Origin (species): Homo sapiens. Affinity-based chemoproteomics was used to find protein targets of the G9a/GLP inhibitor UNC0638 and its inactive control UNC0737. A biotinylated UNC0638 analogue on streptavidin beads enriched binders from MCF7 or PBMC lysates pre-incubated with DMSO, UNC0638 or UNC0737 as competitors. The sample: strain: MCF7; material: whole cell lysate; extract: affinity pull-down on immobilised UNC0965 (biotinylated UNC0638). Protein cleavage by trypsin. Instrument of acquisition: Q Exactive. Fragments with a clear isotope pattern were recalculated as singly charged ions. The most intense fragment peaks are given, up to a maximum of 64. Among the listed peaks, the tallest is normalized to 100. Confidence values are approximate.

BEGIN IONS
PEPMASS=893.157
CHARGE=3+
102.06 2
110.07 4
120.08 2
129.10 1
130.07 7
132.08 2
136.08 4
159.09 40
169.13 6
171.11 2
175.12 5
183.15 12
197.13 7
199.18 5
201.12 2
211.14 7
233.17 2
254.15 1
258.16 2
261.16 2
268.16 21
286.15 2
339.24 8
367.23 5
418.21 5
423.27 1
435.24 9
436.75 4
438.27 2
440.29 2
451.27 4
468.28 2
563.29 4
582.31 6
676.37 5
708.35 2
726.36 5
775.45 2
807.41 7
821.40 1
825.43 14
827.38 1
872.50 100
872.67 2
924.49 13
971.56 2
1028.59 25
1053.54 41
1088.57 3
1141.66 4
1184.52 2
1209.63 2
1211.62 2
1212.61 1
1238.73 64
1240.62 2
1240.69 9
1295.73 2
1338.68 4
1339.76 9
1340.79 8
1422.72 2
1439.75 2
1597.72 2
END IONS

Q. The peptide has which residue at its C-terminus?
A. R, arginine.

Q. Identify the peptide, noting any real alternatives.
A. LISHMGSVVEWVTPLGVPVIQPYR (almost certain)

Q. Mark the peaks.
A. 102.06 (immonium E), 110.07 (immonium H), 136.08 (immonium Y), 159.09 (immonium W), 169.13 (int VP-CO), 171.11 (int LG), 175.12 (y1), 183.15 (int PL-CO), 197.13 (int VP), 199.18 (a2), 201.12 (int IS), 211.14 (int PL), 254.15 (int GVP), 258.16 (int WV-CO), 268.16 (int PLG), 286.15 (int WV), 367.23 (int PLGV), 418.21 (y3-NH3), 423.27 (a4), 435.24 (y3), 436.75 (y7²⁺), 438.27 (int PVIQ), 451.27 (b4), 563.29 (y4), 582.31 (b5), 676.37 (y5), 708.35 (b7-H2O), 726.36 (b7), 775.45 (y6), 807.41 (b8-H2O), 825.43 (b8), 872.50 (y7), 924.49 (b9), 971.56 (y8), 1028.59 (y9), 1053.54 (b10), 1141.66 (y10), 1238.73 (y11), 1338.68 (b12), 1339.76 (y12), 1439.75 (b13)

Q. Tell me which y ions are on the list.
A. y1, y3, y4, y5, y6, y7, y8, y9, y10, y11 and y12.